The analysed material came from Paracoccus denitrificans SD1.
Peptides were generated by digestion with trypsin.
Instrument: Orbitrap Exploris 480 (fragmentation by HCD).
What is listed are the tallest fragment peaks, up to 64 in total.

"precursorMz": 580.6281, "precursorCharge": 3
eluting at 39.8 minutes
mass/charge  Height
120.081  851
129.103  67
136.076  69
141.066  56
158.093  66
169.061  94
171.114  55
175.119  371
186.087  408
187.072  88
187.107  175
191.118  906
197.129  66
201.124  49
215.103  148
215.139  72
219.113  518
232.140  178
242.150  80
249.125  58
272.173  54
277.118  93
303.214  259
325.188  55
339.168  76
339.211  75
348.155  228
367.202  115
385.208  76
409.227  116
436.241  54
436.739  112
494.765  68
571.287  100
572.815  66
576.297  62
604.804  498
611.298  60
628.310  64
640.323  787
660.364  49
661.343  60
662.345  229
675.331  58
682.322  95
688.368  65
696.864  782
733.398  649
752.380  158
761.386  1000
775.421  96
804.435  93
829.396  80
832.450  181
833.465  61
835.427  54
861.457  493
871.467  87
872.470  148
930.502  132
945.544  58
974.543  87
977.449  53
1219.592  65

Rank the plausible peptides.
AFELAGYGRDEVEKR
Estimated probability: 0.99

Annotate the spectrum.
y1 (175.12) | y2 (303.21) | y5 (660.36) | y8++ (494.77) | y9++ (576.30) | y10++ (604.80) | y11++ (640.32) | y12++ (696.86) | y13++ (761.39) | b2 (219.11) | b3 (348.16) | y1-NH3 (158.09) | y13-H2O++ (752.38) | b6-H2O (571.29) | a2 (191.12) | internal-LAG (242.15) | internal-FE-CO (249.13) | internal-FE (277.12) | immonium F (120.08) | immonium Y (136.08)